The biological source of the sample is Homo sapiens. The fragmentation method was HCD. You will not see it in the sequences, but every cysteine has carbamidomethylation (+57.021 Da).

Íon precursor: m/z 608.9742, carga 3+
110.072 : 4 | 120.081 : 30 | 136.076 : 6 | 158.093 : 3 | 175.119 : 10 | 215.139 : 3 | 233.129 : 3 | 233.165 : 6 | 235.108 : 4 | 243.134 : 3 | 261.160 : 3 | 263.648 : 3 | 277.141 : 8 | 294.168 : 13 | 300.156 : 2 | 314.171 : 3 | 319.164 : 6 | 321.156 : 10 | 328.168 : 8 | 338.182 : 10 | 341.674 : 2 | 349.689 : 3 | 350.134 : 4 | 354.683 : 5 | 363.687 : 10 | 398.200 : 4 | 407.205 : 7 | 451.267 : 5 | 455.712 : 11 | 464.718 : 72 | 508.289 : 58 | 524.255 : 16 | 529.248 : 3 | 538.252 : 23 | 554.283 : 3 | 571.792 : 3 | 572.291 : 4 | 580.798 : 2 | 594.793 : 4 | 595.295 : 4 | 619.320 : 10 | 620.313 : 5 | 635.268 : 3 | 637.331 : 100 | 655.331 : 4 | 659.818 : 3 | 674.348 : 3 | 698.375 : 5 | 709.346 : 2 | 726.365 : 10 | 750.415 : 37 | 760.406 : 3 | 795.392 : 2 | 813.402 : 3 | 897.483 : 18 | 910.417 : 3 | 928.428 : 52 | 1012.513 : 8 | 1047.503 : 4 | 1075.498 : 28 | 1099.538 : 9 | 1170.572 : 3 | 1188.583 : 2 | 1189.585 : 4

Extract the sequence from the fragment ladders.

The neutral mass is 1823.901 Da for the 3+ precursor at m/z 608.9742.

Here is the y series, read from the C-terminus and starting from water plus a proton (19.018):
y1 175.119: +156.101 = R
y2 338.182: +163.063 = Y
y3 451.267: +113.085 = L/I
y4 508.289: +57.022 = G
y5 637.331: +129.042 = E
y6 750.415: +113.084 = L/I
y7 897.483: +147.068 = F
y8 1012.513: +115.030 = D
y9 1099.538: +87.025 = S
y10 1170.572: +71.034 = A
Delta (MH+ - last y): 654.34 = unidentified residues

b ions in order from the N-terminus, measured from a proton (1.007):
b2 294.168: +293.161 = a gap, perhaps H + R
b4 554.283: +260.115 = a gap, perhaps L/I + M(+15.99), or P + Y
b5 655.331: +101.048 = T
b6 726.365: +71.034 = A
b7 813.402: +87.037 = S
b8 928.428: +115.026 = D
b9 1075.498: +147.070 = F
b10 1188.583: +113.085 = L/I

So far the sequence reads [gap 293.161][gap 260.115]TASDFLEGLYR, with masses in place of the unread parts. Each L may be isoleucine.

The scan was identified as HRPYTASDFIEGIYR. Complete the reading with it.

- HR: calculated 293.160, observed 293.161
- PY: calculated 260.116, observed 260.115
Total: 1823.895 Da calculated, 1823.901 Da from the precursor.

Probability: 99%
Labelled peaks:
H immonium 110.072
F immonium 120.081
Y immonium 136.076
y1-NH3 158.093
y1 175.119
int(IE-CO) 215.139
int(FI-CO) 233.165
int(IE) 243.134
int(FI) 261.160
b2-NH3 277.141
b2 294.168
int(IEG) 300.156
y2-NH3 321.156
b5 2+ 328.168
y2 338.182
int(SDF) 350.134
b6-H2O 2+ 354.683
b6 2+ 363.687
b7-H2O 2+ 398.200
b7 2+ 407.205
y3 451.267
b8-H2O 2+ 455.712
b8 2+ 464.718
y4 508.289
b9-H2O 2+ 529.248
b9 2+ 538.252
b4 554.283
b10 2+ 594.793
b10 2+ isotope 595.295
y5-H2O 619.320
int(PYTASD) 635.268
y5 637.331
b5 655.331
a6 698.375
b6-NH3 709.346
b6 726.365
y6 750.415
b7-H2O 795.392
b7 813.402
y7 897.483
b8-H2O 910.417
b8 928.428
y8 1012.513
a9 1047.503
b9 1075.498
y9 1099.538
y10 1170.572
b10 1188.583